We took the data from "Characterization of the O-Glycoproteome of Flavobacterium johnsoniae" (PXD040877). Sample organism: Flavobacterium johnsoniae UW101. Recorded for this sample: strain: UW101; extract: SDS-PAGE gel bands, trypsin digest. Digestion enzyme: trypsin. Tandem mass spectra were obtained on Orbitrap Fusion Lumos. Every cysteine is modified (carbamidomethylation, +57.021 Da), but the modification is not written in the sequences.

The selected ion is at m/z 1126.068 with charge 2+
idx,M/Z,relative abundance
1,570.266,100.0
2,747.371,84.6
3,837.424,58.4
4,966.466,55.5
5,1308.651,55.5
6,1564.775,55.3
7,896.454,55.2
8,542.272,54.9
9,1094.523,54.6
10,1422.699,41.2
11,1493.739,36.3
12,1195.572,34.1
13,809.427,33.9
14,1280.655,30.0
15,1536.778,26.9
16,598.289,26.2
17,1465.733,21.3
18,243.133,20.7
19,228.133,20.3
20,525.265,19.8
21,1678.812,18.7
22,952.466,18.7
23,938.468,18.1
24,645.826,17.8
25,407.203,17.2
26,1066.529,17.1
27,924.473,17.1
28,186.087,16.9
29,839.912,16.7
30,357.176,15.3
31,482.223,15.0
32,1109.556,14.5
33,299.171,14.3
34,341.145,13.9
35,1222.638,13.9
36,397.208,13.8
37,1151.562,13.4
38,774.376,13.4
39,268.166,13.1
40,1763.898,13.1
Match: RYSYPGIEQTLNAANLEAAVA
Certainty: near certain, 99%
Modifications: none | Theoretical neutral mass: 2250.1281 Da | Share of listed intensity explained: 92% | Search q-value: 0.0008 | Protein: RagB/SusD domain protein (Fjoh_0404, A5FMX2) | Protein's organism: Flavobacterium johnsoniae | Observed mass: 2250.121 Da | Termini: one end was not made by the enzyme
Interpreted peaks: 186.09 -> internal NA, 228.13 -> internal LN, 243.13 -> internal IE, 268.17 -> internal PGI, 299.17 -> internal LNA, 357.18 -> internal NLE, 397.21 -> internal PGIE, 407.20 -> b_3, 525.27 -> internal PGIEQ, 542.27 -> a_4, 570.27 -> b_4, 598.29 -> b_10++, 645.83 -> b_11-H2O++, 747.37 -> b_13++, 774.38 -> b_14-NH3++, 809.43 -> a_7, 837.42 -> b_7, 839.91 -> b_15++, 896.45 -> b_16++, 938.47 -> a_8, 952.47 -> b_17-NH3++, 966.47 -> b_8, 1066.53 -> a_9, 1094.52 -> b_9, 1195.57 -> b_10, 1280.66 -> a_11, 1308.65 -> b_11, 1422.70 -> b_12, 1465.73 -> a_13, 1493.74 -> b_13, 1536.78 -> a_14, 1564.78 -> b_14, 1678.81 -> b_15